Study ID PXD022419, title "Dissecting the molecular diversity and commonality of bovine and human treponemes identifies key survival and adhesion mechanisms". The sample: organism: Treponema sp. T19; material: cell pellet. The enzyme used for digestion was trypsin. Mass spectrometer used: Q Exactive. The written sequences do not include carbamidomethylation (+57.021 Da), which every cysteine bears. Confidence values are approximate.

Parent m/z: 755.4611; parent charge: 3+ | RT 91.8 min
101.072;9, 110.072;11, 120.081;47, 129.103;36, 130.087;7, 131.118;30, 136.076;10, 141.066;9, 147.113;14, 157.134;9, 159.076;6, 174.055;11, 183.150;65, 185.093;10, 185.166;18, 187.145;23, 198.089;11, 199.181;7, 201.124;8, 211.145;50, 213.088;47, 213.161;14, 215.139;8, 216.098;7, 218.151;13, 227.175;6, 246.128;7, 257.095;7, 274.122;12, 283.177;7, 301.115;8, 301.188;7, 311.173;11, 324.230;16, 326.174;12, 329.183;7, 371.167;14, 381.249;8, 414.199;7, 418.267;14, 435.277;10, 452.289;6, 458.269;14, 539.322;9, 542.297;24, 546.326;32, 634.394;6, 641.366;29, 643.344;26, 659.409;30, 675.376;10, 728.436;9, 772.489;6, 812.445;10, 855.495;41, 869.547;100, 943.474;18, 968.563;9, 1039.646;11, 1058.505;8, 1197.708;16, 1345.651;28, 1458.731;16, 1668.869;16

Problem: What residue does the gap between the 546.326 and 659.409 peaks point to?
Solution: It works out to 113.083, which fits leucine or isoleucine (L/I) (residue mass 113.084).

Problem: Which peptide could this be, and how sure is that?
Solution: TIKDGQIVIVGTGLPLIGASLAK (99%)

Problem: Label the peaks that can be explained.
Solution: imm(Q) = 101.072, y1-H2O = 129.103, y1-NH3 = 130.087, y1 = 147.113, a2 = 187.145, int. GTG-H2O = 198.089, y2-NH3 = 201.124, b2 = 215.139, int. GTG = 216.098, y2 = 218.151, int. DGQ = 301.115, int. LPL = 324.230, int. GTGL = 329.183, int. GLPL = 381.249, int. DGQI = 414.199, y4 = 418.267, y9(2+) = 435.277, int. PLIGA = 452.289, int. PLIGAS = 539.322, y6 = 546.326, b6 = 643.344, y7 = 659.409, y8 = 772.489, b8 = 855.495, y9 = 869.547, y11 = 1039.646